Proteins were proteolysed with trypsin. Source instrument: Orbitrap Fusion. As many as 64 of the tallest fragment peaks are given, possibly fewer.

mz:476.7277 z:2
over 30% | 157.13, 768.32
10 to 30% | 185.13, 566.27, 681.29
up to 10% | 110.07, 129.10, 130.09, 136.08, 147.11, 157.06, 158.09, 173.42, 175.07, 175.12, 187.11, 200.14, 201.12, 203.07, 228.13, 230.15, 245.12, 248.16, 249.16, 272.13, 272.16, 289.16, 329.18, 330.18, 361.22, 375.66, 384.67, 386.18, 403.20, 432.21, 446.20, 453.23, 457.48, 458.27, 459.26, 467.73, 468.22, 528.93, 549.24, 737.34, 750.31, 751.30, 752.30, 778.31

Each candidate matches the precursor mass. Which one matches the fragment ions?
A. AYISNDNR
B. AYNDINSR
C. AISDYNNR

It's C: AISDYNNR. In terms of matched b and y ions, the counts are 2 for A, 1 for B and 9 for C.

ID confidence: near certain
Marked peaks:
y1	175.12
y2	289.16
y3	403.20
y4	566.27
y5	681.29
y6	768.32
y6^2+	384.67
b2	185.13
b3	272.16
y1-NH3	158.09
y2-NH3	272.13
y3-NH3	386.18
y4-NH3	549.24
y6-H2O	750.31
y6-NH3	751.30
y6-H2O^2+	375.66
y7-H2O^2+	432.21
a2	157.13
int(SD-CO)	175.07
int(IS)	201.12
int(SD)	203.07
immonium Y	136.08